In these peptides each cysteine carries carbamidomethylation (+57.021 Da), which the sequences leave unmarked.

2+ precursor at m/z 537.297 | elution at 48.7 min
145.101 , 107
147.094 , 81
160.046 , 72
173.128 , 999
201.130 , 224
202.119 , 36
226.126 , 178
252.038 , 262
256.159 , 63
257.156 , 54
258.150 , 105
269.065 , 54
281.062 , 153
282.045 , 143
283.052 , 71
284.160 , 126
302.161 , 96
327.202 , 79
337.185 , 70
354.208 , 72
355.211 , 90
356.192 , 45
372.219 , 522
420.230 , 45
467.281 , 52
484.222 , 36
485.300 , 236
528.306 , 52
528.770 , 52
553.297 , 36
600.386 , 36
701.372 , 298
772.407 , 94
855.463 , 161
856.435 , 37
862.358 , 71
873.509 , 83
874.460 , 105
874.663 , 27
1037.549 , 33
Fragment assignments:
  372.219 y3
  485.300 y4
  701.372 y6
  772.407 y7
  257.156 y2-H2O
  354.208 y3-H2O
  856.435 y8-NH3
  173.128 a2
  528.770 precursor-NH3++
Proposed peptide: SLTATDLPQK
How sure: near certain, 99%
Competing matches: n/a
PTMs: none; Share of listed intensity explained: 46%; Cleavages seen: 4 of 9; Precursor neutral mass: 1072.579 Da; Order not fixed by the main ion series: S1-T3, T5-D6, P8-K10

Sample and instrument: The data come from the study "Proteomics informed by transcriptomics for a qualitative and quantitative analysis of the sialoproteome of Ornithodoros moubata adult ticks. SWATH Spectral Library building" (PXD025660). This sample is of Ornithodoros moubata origin. Pilocarpine-stimulated saliva; in-solution trypsin digestion (DTT, iodoacetamide); pooled digest analysed by nanoLC C18, 45 min gradient, positive ESI on TripleTOF 6600+ in DDA mode (top 100) for spectral library. The peptides come from proteins digested with trypsin. The instrument was TripleTOF 6600.